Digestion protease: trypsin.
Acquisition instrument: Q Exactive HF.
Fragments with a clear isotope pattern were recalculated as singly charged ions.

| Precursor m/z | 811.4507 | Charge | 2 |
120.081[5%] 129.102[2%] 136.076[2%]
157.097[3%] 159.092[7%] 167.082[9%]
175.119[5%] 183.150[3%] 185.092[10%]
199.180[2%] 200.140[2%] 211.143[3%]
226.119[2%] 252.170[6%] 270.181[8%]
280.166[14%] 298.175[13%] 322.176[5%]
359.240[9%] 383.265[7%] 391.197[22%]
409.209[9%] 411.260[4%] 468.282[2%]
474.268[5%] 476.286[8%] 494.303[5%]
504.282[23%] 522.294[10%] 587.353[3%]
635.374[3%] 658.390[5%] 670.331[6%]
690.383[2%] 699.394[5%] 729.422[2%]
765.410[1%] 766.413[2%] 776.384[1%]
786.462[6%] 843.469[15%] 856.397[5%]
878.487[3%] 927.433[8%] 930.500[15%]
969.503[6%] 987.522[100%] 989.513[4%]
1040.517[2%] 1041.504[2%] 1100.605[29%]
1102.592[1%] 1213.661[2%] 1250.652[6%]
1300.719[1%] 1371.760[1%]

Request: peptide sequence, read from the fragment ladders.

The precursor is at m/z 811.4507, its charge is 2+, and its neutral mass is 1620.887 Da.

y series, reading in from the C-terminus, initial value water plus a proton (19.018):
y1 175.119: +156.101 = R
y3 359.240: +184.121 = perhaps A + L/I (order unknown)
y4 474.268: +115.028 = D
y5 587.353: +113.085 = L/I
y6 658.390: +71.037 = A
y7 729.422: +71.032 = A
y 843.469: +114.047 = tentatively N, or G + G
y 930.500: +87.031 = S
y 987.522: +57.022 = G
y 1100.605: +113.083 = L/I
y 1300.719: +200.114 = perhaps L/I + S, or T + V (order unknown)
Going from the last y ion to the whole peptide (MH+): 321.18 = a stretch of undetermined residues

We read the b series from the N-terminus, starting from a proton (1.007):
b 322.176: +321.169 = a stretch of undetermined residues
b 409.209: +87.033 = S
b 522.294: +113.085 = L/I
b 635.374: +113.080 = L/I

Together the steps give <321.169>SLLGS<114.047>AALD<184.121>R, with each open stretch written as its mass. Mass does not tell L from I, so L stands for either.

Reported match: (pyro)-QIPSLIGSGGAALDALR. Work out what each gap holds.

(pyro)-QIP weighs 321.169, for the gap of 321.169.
GG weighs 114.043, for the gap of 114.047.
AL weighs 184.121, for the gap of 184.121.
Peptide mass: 1620.884 Da (calculated).

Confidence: confident, 99%
Matched peaks: 157.097 (int PS-28) | 167.082 (int PS-18) | 175.119 (y1) | 183.150 (int IP-28) | 185.092 (int PS) | 211.143 (int IP) | 280.166 (int IPS-18) | 298.175 (int IPS) | 322.176 (b3) | 359.240 (y3) | 391.197 (b4-18) | 409.209 (b4) | 411.260 (int IPSL) | 468.282 (int PSLIG) | 474.268 (y4) | 504.282 (b5-18) | 522.294 (b5) | 587.353 (y5) | 635.374 (b6) | 658.390 (y6) | 690.383 (y15-18^2+) | 699.394 (y15^2+) | 729.422 (y7) | 843.469 (y9) | 930.500 (y10) | 969.503 (y11-18) | 987.522 (y11) | 1100.605 (y12) | 1300.719 (y14)